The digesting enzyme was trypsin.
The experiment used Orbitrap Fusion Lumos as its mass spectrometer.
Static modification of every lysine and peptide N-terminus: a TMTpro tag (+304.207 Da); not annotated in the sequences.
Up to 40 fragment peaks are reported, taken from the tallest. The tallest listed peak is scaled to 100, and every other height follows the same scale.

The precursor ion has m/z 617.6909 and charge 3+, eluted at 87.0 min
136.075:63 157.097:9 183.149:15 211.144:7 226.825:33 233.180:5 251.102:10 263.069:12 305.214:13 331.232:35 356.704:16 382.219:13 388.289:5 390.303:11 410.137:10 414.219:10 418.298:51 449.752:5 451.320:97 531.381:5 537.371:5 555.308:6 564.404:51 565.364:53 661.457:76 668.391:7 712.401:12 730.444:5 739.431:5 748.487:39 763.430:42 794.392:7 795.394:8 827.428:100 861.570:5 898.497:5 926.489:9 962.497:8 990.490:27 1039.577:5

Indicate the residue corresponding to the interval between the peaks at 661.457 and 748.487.
The spacing of 87.030 matches serine (S), whose residue mass is 87.032.

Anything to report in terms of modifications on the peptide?
Yes. Reportable: oxidation on M3.

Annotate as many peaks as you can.
- y1, 451.320
- y2, 564.404
- y3, 661.457
- y3++, 331.232
- y4, 748.487
- y5, 861.570
- b1, 418.298
- b2, 565.364
- b3, 712.401
- b4, 827.428
- b5, 990.490
- b4-CH4SO, 763.430
- b5-CH4SO, 926.489
- b6-CH4SO, 1039.577
- a1, 390.303
- a2, 537.371
- a5, 962.497
- PL-CO internal, 183.149
- PL internal, 211.144
- M(ox)D internal, 263.069
- FM(ox)D internal, 410.137
- Imm-Y, 136.075
- tag ion, 305.214

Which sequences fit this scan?
LFM(ox)DYLSPLK
Confidence: 0.99
Close rivals: none in contention

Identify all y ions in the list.
y1, y2, y3, y4 and y5.